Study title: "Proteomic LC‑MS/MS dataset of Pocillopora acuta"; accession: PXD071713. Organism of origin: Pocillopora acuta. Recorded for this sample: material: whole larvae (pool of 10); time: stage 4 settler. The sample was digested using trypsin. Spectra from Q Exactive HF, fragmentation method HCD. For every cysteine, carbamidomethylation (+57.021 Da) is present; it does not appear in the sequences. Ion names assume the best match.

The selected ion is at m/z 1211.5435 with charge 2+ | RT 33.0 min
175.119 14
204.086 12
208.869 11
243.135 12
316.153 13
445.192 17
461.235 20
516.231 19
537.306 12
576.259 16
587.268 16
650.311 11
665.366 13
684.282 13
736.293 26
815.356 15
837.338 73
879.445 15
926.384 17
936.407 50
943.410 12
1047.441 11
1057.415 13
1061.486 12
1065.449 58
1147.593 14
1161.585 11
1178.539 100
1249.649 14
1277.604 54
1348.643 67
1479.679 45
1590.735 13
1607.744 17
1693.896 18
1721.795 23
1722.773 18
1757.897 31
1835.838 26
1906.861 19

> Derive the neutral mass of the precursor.
First m/z − 1.00728, then × 2: 2421.072 Da.

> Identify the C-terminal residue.
K (lysine).

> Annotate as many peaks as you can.
461.235 = y4, 576.259 = y5 +D, 736.293 = y6 +C, 837.338 = y7 +T, 936.407 = y8 +V, 1065.449 = y9 +E, 1178.539 = y10 +L, 1277.604 = y11 +V, 1348.643 = y12 +A, 1479.679 = y13 +M, 1607.744 = y14 +Q, 1721.795 = y15 +N, 1835.838 = y16 +N, 1906.861 = y17 +A, 316.153 = b3 +SDL, 445.192 = b4 +E, 516.231 = b5 +A, 587.268 = b6 +A, 815.356 = b8 +NN, 943.410 = b9 +Q, 1047.441 = y9-H2O, 1590.735 = y14-NH3, 684.282 = b7-NH3, 926.384 = b9-NH3, 1057.415 = b10-NH3, 243.135 = int LE

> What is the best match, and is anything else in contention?
SDLEAANNQMAVLEVTCDNEAK
Probability correct: 0.99

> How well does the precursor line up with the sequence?
The calculated m/z comes out at 1211.5467, for an error of -2.6 ppm.

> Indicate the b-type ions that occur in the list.
b3, b4, b5, b6, b8 and b9.